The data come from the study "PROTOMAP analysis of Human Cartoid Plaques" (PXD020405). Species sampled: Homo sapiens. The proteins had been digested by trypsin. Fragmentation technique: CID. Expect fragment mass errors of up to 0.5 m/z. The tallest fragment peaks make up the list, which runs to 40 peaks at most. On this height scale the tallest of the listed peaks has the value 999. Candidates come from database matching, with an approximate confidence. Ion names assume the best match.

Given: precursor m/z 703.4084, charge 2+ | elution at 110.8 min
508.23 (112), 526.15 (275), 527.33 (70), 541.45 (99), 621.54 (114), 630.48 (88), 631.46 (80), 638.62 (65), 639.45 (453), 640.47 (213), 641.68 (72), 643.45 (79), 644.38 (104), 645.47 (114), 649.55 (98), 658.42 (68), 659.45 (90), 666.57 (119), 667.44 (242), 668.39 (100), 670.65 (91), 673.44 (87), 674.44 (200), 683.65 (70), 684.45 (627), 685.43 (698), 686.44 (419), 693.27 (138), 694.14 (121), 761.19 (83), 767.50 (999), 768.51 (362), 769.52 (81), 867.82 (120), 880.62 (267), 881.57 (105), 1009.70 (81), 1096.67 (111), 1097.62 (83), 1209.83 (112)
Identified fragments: 541.45 (y5), 767.50 (y7 +PE), 880.62 (y8 +L), 1009.70 (y9 +E), 1096.67 (y10 +S), 1209.83 (y11 +L), 639.45 (b6), 640.47 (b6 M+1), 768.51 (y7 M+1), 881.57 (y8 M+1), 1097.62 (y10 M+1)
Possible peptides:
1. PVLSELPEPVVAR - 0.99
Share of listed intensity explained: 38%
Bonds covered: 6 of 12
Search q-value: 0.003
Source protein: Adipocyte enhancer-binding protein 1 (AEBP1, Q8IUX7)
Species: Homo sapiens
Cleavage: one end was not made by the enzyme